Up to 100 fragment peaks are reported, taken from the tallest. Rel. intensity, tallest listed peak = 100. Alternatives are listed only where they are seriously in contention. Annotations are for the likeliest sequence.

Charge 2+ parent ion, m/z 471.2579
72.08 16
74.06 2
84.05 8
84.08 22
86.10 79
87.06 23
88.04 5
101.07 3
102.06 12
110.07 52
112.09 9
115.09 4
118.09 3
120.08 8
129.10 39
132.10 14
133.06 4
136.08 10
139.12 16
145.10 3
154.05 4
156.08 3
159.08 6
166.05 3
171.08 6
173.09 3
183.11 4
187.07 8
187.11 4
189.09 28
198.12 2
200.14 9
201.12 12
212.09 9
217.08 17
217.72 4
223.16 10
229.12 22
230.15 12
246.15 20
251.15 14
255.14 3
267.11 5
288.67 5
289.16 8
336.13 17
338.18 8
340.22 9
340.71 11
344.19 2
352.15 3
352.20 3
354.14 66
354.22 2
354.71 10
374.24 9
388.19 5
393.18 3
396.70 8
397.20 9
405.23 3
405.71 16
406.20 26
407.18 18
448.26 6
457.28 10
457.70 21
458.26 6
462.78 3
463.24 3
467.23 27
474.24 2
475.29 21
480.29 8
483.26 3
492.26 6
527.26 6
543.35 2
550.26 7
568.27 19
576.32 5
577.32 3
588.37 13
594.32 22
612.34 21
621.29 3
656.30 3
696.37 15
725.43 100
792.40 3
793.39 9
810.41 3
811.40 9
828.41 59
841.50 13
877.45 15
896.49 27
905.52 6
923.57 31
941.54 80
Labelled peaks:
- 132.10: y1
- 246.15: y2
- 374.24: y3
- 475.29: y4
- 588.37: y5
- 725.43: y6
- 217.08: b2
- 354.14: b3
- 467.23: b4
- 568.27: b5
- 696.37: b6
- 810.41: b7
- 405.71: b7(2+)
- 229.12: y2-17
- 457.28: y4-18
- 458.26: y4-17
- 354.22: y6-18(2+)
- 354.71: y6-17(2+)
- 336.13: b3-18
- 550.26: b5-18
- 792.40: b7-18
- 793.39: b7-17
- 396.70: b7-18(2+)
- 397.20: b7-17(2+)
- 189.09: a2
- 223.16: int(HI-28)
- 230.15: int(TK)
- 251.15: int(HI)
- 267.11: int(EH)
- 352.20: int(HIT)
- 480.29: int(HITK)
- 74.06: imm(T)
- 84.05: imm(E-18)
- 84.08: imm(K-17)
- 86.10: imm(L/I)
- 87.06: imm(N)
- 102.06: imm(E)
- 110.07: imm(H)
Putative peptide: SEHITKNI (99%)
Chemical formula: C40H68N12O14 | Cleavages seen: 6 of 7 | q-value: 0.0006 | Protein match: FERM domain-containing protein 4B (FRMD4B, Q9Y2L6) | Residues: 883-890 | Species: Homo sapiens | Neutral mass: 940.501 Da | Residues whose order the peaks leave open: S1-E2

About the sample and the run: The material is from Homo sapiens. These peptides were analyzed without prior protease digestion. Instrument for these spectra: orbitrap.